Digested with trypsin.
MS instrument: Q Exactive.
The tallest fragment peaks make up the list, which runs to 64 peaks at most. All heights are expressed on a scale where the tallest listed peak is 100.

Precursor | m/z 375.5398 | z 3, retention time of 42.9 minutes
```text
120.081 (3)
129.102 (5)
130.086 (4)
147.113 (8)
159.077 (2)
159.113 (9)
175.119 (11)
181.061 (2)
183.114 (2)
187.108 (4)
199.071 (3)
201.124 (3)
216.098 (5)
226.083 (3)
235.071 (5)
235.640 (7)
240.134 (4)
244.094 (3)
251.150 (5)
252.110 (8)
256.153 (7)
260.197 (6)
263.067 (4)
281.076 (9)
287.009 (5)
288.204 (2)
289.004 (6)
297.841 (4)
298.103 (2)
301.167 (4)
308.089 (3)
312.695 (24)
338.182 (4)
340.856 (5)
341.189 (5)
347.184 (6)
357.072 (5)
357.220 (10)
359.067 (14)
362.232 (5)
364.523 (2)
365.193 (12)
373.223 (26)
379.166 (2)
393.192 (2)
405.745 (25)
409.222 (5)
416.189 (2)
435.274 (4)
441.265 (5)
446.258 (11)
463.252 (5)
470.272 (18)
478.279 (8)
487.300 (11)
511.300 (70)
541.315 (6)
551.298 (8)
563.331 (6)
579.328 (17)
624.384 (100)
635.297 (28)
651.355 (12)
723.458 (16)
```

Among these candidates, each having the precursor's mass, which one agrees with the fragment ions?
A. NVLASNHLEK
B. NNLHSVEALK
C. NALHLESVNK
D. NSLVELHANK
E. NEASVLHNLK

E

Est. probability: 99%
Assignments: 129.10 -> y1-H2O+, 130.09 -> y1-NH3+, 147.11 -> y1+, 159.08 -> internal-AS, 159.11 -> internal-SV-CO, 187.11 -> internal-SV, 216.10 -> a2+, 226.08 -> b2-H2O+, 244.09 -> b2+, 251.15 -> internal-LH, 252.11 -> internal-HN, 256.15 -> y4++, 260.20 -> y2+, 298.10 -> b3-NH3+, 312.70 -> y5++, 362.23 -> y6++, 365.19 -> internal-LHN, 405.75 -> y7++, 441.27 -> y8++, 478.28 -> internal-LHNL, 511.30 -> y4+, 624.38 -> y5+, 723.46 -> y6+